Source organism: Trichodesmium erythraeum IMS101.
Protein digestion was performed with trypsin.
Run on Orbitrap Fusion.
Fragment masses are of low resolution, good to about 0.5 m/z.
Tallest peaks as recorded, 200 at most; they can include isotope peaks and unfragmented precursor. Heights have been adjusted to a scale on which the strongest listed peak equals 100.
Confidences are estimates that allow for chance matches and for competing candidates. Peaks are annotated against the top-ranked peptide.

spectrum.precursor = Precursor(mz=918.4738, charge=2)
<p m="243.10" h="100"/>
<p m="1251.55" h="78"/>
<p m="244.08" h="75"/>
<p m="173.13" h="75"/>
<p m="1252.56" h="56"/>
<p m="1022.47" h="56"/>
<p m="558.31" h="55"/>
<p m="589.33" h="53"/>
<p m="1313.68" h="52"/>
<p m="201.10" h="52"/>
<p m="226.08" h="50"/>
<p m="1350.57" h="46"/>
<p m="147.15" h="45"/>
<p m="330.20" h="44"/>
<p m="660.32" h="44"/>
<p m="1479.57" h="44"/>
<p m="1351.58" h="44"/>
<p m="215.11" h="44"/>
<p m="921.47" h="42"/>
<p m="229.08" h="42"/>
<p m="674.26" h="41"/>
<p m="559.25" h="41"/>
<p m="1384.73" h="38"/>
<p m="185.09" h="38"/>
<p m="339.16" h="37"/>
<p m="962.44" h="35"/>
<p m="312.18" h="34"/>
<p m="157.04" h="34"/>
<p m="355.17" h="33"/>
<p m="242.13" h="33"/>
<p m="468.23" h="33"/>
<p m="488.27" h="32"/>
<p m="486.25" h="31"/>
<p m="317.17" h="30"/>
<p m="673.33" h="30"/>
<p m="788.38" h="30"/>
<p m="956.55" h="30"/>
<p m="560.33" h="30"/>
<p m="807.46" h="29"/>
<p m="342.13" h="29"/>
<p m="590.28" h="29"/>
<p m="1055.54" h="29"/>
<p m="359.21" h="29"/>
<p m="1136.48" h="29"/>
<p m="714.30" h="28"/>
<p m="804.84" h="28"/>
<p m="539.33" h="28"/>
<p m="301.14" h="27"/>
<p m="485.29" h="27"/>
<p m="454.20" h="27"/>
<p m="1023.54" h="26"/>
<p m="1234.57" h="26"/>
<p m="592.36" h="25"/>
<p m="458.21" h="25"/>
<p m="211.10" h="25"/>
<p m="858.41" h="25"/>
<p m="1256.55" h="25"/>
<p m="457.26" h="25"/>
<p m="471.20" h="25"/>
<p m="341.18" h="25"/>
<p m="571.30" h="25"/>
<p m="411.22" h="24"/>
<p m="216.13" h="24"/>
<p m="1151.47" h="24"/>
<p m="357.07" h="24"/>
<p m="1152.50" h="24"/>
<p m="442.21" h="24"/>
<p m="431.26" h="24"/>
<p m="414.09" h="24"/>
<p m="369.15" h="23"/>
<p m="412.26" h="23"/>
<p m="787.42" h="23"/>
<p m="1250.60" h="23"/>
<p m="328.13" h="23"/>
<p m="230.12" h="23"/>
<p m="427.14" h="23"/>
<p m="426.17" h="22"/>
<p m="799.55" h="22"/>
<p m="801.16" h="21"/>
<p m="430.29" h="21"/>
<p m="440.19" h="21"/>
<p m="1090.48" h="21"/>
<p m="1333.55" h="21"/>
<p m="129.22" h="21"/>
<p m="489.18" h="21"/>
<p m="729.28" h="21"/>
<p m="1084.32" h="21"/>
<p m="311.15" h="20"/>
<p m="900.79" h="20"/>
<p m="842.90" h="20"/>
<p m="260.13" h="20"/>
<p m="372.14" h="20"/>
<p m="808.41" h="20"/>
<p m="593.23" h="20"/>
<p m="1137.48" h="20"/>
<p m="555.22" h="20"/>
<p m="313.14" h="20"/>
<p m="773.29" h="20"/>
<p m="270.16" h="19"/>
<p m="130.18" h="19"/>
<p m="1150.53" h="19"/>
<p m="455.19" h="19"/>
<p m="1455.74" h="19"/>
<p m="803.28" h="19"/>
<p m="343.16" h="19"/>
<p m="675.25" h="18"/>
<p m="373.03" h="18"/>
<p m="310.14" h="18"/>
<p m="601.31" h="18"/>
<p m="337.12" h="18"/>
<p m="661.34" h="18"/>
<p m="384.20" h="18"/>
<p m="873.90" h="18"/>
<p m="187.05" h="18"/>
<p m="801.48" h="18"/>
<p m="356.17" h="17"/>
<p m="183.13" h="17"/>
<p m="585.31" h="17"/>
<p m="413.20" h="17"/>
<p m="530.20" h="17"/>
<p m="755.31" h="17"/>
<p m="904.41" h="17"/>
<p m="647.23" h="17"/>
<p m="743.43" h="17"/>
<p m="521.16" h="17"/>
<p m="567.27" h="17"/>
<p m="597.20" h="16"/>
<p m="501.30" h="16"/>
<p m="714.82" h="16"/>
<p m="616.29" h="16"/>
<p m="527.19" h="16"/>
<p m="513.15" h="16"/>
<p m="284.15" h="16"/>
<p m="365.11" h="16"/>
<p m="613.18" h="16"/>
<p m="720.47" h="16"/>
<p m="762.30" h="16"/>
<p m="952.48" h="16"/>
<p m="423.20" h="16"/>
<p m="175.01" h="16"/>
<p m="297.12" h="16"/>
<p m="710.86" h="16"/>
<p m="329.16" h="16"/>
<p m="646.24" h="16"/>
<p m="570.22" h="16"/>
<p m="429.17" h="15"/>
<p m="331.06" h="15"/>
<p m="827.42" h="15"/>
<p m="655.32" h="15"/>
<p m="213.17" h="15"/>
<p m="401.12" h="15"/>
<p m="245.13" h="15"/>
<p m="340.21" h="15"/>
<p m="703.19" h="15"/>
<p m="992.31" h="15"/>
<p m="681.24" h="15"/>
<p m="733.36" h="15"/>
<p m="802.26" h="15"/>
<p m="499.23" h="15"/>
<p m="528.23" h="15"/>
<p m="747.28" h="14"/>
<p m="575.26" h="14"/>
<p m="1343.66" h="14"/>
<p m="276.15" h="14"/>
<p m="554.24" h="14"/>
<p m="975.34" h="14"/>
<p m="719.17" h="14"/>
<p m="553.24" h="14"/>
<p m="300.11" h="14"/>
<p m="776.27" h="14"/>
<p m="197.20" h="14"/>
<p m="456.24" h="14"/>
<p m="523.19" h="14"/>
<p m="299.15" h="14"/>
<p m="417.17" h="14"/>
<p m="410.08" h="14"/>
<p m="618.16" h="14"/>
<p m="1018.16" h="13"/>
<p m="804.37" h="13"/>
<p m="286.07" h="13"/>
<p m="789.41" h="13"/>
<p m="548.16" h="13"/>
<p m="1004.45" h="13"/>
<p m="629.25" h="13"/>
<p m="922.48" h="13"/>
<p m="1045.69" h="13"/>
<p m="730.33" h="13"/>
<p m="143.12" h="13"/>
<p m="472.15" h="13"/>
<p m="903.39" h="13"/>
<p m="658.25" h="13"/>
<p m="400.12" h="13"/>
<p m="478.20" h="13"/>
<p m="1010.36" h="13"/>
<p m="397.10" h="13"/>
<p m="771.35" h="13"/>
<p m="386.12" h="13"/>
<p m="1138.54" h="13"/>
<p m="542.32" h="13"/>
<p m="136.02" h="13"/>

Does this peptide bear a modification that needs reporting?
No, none.

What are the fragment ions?
  1251.55 y11
  1252.56 y11+i
  1022.47 y9
  589.33 y5
  226.08 b3-18
  1350.57 y12
  147.15 y1
  660.32 y6
  1479.57 y13
  1351.58 y12+i
  921.47 y8
  339.16 b4-18
  157.04 b2
  242.13 y2-18
  468.23 b5-18
  488.27 y4
  486.25 b5
  807.46 y7
  342.13 y3-17
  359.21 y3
  1136.48 y10
  1023.54 y9+i
  1234.57 y11-17
  458.21 a5
  471.20 y4-17
  341.18 y3-18
  571.30 y5-18
  357.07 b4
  260.13 y2
  1137.48 y10+i
  661.34 y6+i
  585.31 b6
  904.41 y8-17
  567.27 b6-18
  922.48 y8+i

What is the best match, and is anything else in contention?
- GVSIEVDNTNFATEVLK	firm

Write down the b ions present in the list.
b2, b4, b5 and b6.

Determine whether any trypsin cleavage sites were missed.
No site was missed.

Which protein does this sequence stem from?
Thioredoxin domain (Tery_2864, Q110N7), residues 2 to 18.